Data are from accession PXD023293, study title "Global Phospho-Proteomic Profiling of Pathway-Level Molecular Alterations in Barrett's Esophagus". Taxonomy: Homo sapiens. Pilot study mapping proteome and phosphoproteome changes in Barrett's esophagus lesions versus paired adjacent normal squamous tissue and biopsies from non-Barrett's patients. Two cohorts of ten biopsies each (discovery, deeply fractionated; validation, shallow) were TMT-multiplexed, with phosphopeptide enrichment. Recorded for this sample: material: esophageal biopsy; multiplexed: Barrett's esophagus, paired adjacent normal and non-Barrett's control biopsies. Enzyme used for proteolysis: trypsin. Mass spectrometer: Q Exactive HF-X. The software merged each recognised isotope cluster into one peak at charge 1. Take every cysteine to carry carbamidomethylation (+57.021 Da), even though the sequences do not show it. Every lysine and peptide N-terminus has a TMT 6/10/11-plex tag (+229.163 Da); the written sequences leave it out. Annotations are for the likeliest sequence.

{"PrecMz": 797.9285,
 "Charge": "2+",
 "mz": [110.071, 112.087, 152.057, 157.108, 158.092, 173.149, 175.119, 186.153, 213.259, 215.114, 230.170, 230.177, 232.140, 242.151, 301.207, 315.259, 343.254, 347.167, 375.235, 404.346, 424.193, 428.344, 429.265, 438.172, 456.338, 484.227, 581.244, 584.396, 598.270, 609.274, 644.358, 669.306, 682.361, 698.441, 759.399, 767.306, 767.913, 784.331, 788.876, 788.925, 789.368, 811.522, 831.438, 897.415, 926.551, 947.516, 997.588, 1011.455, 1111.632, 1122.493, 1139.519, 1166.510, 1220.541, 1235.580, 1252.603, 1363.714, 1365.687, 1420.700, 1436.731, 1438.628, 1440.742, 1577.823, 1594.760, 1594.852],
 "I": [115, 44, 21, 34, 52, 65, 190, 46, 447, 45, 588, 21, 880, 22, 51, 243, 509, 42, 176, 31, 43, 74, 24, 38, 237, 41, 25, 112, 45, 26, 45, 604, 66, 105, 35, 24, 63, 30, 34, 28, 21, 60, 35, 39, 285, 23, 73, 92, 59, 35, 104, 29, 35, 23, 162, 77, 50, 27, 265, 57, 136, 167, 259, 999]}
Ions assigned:
mz,ion
175.119,y1
232.140,y2
347.167,y3
484.227,y4
598.270,y5
669.306,y6
784.331,y7
897.415,y8
1011.455,y9
1139.519,y10
1252.603,y11
343.254,b1
456.338,b2
584.396,b3
698.441,b4
811.522,b5
926.551,b6
997.588,b7
1111.632,b8
1363.714,b10
682.361,b10++
157.108,y1-H2O
158.092,y1-NH3
215.114,y2-NH3
581.244,y5-NH3
767.306,y7-NH3
1122.493,y10-NH3
1235.580,y11-NH3
315.259,a1
428.344,a2
788.925,precursor-H2O++
1594.852,precursor
242.151,int IQ
438.172,int DANH
110.071,Imm-H
112.087,Imm-R-NH3
230.170,cleaved tag
Leading candidate: LIQNLDANHDGR
Confidence: 99%
Modifications: only the fixed ones; Elemental formula: C64[13C]4H112N21[15N]O22; Theoretical neutral mass: 1593.8426 Da; Precursor mass error: -0.1 ppm; Bond coverage: 11 of 11; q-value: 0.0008; Source protein: Protein S100-A16 (S100A16, Q96FQ6); Residues: 62-73; Neutral mass: 1593.842 Da; Order not shown by the fragments: none